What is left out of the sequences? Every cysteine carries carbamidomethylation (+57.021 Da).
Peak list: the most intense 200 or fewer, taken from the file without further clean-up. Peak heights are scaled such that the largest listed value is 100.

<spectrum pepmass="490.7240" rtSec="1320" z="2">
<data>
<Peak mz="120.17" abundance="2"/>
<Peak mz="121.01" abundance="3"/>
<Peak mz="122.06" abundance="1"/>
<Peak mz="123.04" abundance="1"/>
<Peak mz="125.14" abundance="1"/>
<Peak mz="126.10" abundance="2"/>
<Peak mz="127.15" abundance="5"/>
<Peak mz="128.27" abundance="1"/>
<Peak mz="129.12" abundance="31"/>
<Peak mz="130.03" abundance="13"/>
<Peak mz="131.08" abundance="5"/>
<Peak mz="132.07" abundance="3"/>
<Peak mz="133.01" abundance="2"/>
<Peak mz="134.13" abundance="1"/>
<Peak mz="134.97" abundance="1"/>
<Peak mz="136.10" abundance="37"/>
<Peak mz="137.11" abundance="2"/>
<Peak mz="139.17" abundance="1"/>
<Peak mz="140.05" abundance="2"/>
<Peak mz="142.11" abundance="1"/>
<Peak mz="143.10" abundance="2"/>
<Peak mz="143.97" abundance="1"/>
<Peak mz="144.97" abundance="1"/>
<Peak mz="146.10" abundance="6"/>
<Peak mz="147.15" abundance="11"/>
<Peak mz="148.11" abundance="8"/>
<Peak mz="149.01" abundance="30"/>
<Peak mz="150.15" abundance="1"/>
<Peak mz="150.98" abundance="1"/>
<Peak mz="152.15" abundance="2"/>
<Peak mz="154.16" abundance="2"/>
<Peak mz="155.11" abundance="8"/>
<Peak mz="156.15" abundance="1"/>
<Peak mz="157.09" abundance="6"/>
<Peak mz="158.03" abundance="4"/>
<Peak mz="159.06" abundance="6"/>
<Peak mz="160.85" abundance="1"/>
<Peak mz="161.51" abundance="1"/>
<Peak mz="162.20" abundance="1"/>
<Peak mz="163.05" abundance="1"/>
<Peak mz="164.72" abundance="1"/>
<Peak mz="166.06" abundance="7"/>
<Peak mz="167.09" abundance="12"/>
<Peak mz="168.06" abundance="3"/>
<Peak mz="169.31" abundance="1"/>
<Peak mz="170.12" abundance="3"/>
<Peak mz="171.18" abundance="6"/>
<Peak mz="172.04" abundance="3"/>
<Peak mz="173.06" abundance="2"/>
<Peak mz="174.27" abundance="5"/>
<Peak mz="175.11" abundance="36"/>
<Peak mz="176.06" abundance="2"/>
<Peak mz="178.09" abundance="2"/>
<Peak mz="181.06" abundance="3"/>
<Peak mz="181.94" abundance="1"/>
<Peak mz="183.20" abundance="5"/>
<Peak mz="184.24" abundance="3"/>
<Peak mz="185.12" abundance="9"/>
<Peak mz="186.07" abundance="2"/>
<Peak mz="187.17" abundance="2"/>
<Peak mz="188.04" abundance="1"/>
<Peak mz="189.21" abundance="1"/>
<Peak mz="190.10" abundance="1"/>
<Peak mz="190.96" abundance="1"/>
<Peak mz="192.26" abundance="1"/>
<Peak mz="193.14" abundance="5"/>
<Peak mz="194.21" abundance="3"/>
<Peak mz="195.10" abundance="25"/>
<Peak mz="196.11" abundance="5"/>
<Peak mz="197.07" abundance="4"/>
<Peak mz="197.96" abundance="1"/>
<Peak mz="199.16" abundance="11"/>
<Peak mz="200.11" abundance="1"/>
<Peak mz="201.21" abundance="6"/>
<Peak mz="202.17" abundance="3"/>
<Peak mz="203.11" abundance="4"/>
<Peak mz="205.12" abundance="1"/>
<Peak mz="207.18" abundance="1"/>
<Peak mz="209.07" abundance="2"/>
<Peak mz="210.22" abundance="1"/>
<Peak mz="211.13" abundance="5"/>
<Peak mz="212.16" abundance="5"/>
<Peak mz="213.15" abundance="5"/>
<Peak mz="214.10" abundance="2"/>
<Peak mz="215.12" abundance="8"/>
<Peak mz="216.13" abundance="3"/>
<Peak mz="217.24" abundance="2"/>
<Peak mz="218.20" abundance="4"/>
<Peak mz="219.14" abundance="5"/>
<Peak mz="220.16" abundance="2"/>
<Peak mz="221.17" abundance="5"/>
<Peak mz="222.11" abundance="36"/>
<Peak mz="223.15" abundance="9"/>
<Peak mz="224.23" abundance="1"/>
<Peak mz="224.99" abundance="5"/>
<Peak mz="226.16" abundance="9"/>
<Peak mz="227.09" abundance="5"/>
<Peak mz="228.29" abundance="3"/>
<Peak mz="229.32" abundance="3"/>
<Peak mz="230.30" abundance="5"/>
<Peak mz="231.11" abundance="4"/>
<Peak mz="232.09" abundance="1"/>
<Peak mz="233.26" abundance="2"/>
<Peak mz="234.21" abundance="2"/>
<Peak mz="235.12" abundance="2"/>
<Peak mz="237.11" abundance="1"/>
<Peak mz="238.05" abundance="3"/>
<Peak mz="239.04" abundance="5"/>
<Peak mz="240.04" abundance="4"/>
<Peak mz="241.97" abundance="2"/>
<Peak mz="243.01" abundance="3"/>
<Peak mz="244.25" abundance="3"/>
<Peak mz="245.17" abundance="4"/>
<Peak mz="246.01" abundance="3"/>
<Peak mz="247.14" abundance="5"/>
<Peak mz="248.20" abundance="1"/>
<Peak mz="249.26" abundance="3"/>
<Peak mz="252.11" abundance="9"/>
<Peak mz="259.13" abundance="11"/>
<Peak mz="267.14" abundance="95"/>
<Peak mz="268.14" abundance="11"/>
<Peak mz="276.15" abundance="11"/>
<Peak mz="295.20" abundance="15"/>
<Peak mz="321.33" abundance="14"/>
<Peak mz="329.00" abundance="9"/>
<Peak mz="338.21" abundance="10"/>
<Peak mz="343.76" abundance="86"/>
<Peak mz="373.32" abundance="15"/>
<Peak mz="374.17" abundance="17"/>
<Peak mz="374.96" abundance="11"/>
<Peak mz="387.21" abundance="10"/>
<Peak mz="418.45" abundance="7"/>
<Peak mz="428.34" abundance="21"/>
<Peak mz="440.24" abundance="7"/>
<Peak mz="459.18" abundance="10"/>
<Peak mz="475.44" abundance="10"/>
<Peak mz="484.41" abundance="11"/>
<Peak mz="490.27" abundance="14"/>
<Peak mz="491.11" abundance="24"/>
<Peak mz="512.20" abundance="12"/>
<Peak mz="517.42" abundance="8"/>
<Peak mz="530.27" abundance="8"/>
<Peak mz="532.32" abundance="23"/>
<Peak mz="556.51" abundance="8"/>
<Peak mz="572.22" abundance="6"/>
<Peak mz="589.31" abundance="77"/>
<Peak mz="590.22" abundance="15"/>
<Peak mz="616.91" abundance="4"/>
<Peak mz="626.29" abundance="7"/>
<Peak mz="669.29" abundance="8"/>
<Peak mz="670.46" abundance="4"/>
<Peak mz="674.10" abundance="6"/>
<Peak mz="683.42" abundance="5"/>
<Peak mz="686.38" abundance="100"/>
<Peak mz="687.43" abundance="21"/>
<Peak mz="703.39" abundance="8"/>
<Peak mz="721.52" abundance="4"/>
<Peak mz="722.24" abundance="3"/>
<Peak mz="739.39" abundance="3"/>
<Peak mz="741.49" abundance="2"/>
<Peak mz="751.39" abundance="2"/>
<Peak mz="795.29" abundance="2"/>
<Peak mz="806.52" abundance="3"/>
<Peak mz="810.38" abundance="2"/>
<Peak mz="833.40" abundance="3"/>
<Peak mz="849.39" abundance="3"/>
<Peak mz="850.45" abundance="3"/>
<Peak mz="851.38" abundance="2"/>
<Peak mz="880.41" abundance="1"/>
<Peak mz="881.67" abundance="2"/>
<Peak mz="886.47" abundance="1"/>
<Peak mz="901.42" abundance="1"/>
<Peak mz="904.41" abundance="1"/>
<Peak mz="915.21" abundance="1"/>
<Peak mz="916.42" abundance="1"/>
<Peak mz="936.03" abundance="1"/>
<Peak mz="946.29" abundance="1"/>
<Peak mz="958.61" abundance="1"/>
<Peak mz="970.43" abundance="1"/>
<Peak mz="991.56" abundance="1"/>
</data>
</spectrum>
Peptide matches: {"MYPGGHYR": "very high, 99%"}
Chemical formula: C44H61N13O11S | Mass error: +0.0 ppm | Cleavages seen: 6 of 7 | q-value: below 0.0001 | Protein match: Transcription-repair-coupling factor (mfd, A0R3C5) | Protein positions: 1148-1155
Ions assigned: imm(Y) 136.10 | y1 175.11 | a2 267.14 | b2 295.20 | y2 338.21 | y6(2+) 343.76 | b3-18 374.17 | y4 532.32 | y5 589.31 | y5+i 590.22 | y6 686.38 | y6+i 687.43 | y7 849.39

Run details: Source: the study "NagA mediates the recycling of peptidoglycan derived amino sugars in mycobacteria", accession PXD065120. The biological material was derived from Mycolicibacterium smegmatis. The sample: material: whole cells; medium: Middlebrook 7H9; time: mid-exponential phase (OD600 0.8); genotype: wild type. Peptides were generated by digestion with trypsin. The peptides were measured on Orbitrap Fusion. The fragment scans are low resolution (about ±0.5 m/z).